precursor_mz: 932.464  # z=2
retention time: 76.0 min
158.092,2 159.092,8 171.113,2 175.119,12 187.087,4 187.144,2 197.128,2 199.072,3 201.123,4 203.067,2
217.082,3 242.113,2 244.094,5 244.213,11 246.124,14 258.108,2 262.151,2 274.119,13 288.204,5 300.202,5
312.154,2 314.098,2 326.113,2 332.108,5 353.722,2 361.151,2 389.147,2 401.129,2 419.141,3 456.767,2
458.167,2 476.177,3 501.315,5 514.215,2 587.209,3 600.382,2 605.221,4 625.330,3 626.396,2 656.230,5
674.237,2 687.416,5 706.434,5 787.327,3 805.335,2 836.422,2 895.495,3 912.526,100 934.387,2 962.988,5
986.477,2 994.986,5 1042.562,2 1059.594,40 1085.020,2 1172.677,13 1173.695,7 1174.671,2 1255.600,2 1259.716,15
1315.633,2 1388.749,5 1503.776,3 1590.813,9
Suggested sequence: SWSDESLFPQSVNVIR - 0.99
PTMs: none | Molecular formula: C83H126N22O27 | Intensity explained: 78% | Backbone bonds with an ion: 12 of 15 | Source protein: Ras guanine nucleotide exchange factor, putative (EHI_131260, C4LXJ2) | Protein's organism: Entamoeba histolytica | Residues the ladder does not order: S1-W2, P9-Q10, N13-V14
Explained peaks: 158.09 y1-NH3, 159.09 immonium W, 175.12 y1, 199.07 int. ES-H2O, 201.12 int. SL, 203.07 int. SD, 217.08 int. ES, 246.12 a2, 274.12 b2, 288.20 y2, 314.10 int. SDE-H2O, 332.11 int. SDE, 361.15 b3, 389.15 int. WSD, 419.14 int. SDES, 456.77 y8^2, 458.17 b4-H2O, 476.18 b4, 501.32 y4, 587.21 b5-H2O, 600.38 y5, 605.22 b5, 625.33 int. PQSVNV, 674.24 b6-H2O, 687.42 y6, 787.33 b7-H2O, 805.34 b7, 895.50 y8-NH3, 912.53 y8, 934.39 b8-H2O, 1042.56 y9-NH3, 1059.59 y9, 1172.68 y10, 1259.72 y11, 1388.75 y12, 1503.78 y13, 1590.81 y14

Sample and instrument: The sample analysed here came from Entamoeba histolytica HM-1:IMSS. Experimental condition: strain: HM-1:IMSS; material: trophozoites; genotype: HA-EhRacM overexpression; treatment: DSP crosslinking; medium: BIS medium; extract: anti-HA co-immunoprecipitation eluate. Protein cleavage by trypsin. The instrument was Orbitrap Fusion Lumos.